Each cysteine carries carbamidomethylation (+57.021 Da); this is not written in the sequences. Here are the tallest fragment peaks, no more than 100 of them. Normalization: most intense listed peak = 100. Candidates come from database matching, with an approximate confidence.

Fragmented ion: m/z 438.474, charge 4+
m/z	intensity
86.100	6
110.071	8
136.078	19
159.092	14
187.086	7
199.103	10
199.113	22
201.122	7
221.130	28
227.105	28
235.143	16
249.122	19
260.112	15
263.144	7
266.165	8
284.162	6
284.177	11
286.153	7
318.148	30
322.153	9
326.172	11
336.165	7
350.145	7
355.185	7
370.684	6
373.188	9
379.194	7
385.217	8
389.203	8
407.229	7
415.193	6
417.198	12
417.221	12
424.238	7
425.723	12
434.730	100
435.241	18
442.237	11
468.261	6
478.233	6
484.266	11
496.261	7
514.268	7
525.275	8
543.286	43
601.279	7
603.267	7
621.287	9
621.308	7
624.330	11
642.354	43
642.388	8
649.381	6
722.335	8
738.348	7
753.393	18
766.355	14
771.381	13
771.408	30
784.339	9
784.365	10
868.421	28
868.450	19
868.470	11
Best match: TFSVWYVPEVTGTHK
Posterior probability: 0.99
Other possibilities: -
Theoretical neutral mass: 1749.8726 Da
Cleavages seen: 10 of 14
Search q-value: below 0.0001
Protein match: Filamin-A (FLNA, P21333)
Location: 341-355
Assignments: immonium H 110.071, immonium Y 136.078, immonium W 159.092, int(VT) 201.122, a2 221.130, b2 249.122, y5-H2O++ 263.144, y2 284.177, int(VW) 286.153, b3-H2O 318.148, int(VPE) 326.172, int(SVW) 373.188, y3 385.217, b4-H2O 417.221, y4-H2O 424.238, y8-H2O++ 425.723, y8++ 434.730, y4 442.237, y9++ 484.266, y5-H2O 525.275, y5 543.286, b5 621.308, y6 642.354, y7-H2O 753.393, b6-H2O 766.355, y7 771.408, b6 784.365, y8 868.450

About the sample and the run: Sample origin: Homo sapiens. Peptides were produced with trypsin as the protease. The measurements were made on TripleTOF 5600.